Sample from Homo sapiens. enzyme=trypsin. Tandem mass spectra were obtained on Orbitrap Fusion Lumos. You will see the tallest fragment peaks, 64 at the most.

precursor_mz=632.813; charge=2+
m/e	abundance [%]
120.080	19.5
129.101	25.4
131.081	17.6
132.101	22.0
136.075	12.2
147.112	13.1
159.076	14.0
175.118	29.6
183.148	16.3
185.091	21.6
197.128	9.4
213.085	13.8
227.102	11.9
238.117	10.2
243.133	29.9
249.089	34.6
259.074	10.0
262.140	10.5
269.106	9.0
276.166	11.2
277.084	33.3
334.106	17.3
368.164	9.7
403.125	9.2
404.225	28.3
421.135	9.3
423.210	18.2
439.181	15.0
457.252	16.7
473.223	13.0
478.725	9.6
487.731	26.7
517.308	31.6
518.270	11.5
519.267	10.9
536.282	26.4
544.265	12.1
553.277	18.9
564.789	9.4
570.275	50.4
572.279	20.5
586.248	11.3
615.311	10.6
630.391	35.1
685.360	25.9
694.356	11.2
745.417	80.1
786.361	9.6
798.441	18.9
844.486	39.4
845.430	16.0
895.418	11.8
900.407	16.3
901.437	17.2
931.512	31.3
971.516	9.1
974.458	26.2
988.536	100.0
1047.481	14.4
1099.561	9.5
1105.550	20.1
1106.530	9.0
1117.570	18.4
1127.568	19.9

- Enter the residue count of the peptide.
  11 residues.

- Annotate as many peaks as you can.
  175.118 -> y1 | 276.166 -> y2 | 404.225 -> y3 | 517.308 -> y4 | 630.391 -> y5 | 745.417 -> y6 | 844.486 -> y7 | 931.512 -> y8 | 988.536 -> y9 | 1117.570 -> y10 | 277.084 -> b2 | 334.106 -> b3 | 421.135 -> b4 | 457.252 -> y8-H2O++ | 971.516 -> y9-NH3 | 1099.561 -> y10-H2O | 213.085 -> b2-CH4SO | 259.074 -> b2-H2O | 403.125 -> b4-H2O | 249.089 -> a2

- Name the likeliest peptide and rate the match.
  M(+15.99)EGSVDLLQTR, 99%

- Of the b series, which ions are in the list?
  b2, b3 and b4.

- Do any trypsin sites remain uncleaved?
  No.

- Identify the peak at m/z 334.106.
  The ion at m/z 334.106 is b3, corresponding to the first 3 residues (MEG), charge 1+.